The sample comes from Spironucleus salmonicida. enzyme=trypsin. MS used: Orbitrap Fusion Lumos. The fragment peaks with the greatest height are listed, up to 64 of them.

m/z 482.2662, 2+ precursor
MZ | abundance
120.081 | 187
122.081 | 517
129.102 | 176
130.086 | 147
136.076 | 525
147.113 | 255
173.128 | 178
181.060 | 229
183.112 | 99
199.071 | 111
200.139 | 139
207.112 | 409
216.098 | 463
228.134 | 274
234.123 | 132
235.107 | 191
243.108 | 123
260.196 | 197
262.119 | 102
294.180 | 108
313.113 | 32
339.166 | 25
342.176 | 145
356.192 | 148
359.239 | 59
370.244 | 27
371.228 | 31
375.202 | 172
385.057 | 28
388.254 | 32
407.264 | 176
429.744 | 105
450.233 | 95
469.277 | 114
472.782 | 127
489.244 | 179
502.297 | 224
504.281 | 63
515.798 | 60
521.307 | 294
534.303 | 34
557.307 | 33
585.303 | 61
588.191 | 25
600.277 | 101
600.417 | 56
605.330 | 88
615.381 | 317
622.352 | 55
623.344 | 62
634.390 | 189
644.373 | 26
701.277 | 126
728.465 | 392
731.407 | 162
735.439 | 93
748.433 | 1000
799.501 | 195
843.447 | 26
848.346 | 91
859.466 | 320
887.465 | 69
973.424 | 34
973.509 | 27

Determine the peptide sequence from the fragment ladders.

The precursor at m/z 482.2662 with charge 2+ has a neutral mass of 962.518 Da.

y ladder (C-terminus first), start = water + proton (19.018):
y1 147.113: +128.095 = K
y2 260.196: +113.083 = L/I
y3 407.264: +147.068 = F
y4 521.307: +114.043 = N
y5 634.390: +113.083 = L/I
y6 748.433: +114.043 = N
What is left from the last y ion to MH+: 215.09 = a gap that could be N + T, or Q + S

These steps get as far as <215.09>NLNFLK, leaving the gaps open. L stands for leucine or isoleucine, which have the same mass.

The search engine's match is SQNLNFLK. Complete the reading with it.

215.09: SQ, 215.091 by calculation
The peptide's calculated mass is 962.519 Da.

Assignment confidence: 99%
Interpreted peaks: 147.113 = y1 | 260.196 = y2 | 407.264 = y3 | 521.307 = y4 | 634.390 = y5 | 748.433 = y6 | 216.098 = b2 | 129.102 = y1-H2O | 130.086 = y1-NH3 | 504.281 = y4-NH3 | 731.407 = y6-NH3 | 859.466 = y7-NH3 | 199.071 = b2-NH3 | 313.113 = b3-NH3 | 342.176 = internal NLN | 356.192 = internal QNL | 375.202 = internal LNF | 489.244 = internal NLNF | 120.081 = Imm-F